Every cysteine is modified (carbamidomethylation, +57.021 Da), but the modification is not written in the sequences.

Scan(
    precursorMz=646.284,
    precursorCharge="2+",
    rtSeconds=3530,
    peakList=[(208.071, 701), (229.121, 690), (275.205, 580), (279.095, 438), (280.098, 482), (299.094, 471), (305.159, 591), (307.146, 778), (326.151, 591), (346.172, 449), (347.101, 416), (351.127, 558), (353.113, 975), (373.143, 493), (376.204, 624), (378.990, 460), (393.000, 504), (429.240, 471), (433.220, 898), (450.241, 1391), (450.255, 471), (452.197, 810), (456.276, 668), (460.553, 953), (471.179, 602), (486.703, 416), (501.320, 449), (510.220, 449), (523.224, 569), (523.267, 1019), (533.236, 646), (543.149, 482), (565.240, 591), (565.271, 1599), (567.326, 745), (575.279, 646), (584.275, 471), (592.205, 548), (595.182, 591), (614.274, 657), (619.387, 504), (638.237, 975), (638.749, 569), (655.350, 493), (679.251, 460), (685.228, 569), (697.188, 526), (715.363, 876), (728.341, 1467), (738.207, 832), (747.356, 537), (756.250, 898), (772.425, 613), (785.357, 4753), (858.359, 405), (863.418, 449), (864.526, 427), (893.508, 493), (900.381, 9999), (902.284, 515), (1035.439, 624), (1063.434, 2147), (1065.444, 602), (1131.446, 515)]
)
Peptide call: DLYDGYDGAFR
How sure: high
Elemental formula: C58H78N14O20
Bond coverage: 6 of 10
What each peak is: 229.121 b2+, 279.095 YD internal, 305.159 y2-NH3+, 376.204 y3-NH3+, 433.220 y4-NH3+, 450.241 y4+, 523.224 y9-H2O++, 565.271 y5+, 728.341 y6+, 785.357 y7+, 900.381 y8+, 1063.434 y9+

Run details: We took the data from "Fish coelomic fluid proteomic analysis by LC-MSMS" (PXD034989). Peptides were produced with trypsin as the protease. The experiment used timsTOF Pro as its mass spectrometer.